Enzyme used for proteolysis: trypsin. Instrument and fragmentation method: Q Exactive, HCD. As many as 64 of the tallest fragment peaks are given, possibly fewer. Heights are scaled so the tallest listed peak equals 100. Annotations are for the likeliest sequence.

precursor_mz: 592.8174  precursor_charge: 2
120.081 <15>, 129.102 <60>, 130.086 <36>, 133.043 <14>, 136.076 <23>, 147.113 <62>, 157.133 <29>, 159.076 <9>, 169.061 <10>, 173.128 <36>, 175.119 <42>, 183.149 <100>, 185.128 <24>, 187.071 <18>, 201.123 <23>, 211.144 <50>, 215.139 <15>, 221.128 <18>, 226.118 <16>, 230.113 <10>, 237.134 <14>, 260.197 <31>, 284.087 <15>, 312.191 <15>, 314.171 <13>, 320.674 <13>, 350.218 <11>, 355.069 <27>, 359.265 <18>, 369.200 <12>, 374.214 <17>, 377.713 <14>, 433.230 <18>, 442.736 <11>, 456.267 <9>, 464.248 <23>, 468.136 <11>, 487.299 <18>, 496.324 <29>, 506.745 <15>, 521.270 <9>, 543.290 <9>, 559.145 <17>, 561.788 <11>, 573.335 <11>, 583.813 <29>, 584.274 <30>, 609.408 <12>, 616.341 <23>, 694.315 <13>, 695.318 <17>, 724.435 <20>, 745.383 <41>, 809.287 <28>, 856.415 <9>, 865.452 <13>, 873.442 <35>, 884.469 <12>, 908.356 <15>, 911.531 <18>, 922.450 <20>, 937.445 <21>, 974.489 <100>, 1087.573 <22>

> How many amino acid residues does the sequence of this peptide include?
Residues: 10.

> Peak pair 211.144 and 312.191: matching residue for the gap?
Measured gap 101.047 versus residue mass 101.048: a match to threonine (T).

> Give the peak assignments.
ion	m/z
y1	175.119
y3	374.214
y4	487.299
y5	616.341
y6	745.383
y7	873.442
y8	974.489
y9	1087.573
b2	211.144
b3	312.191
y7-17	856.415
a2	183.149
parent-18^2	583.813
internal EIA	314.171

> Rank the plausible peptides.
1. PLTQEEIAQR - 99%

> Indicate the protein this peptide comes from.
Elongation factor-like GTPase 1 (EFL1, Q7Z2Z2), residues 432 to 441.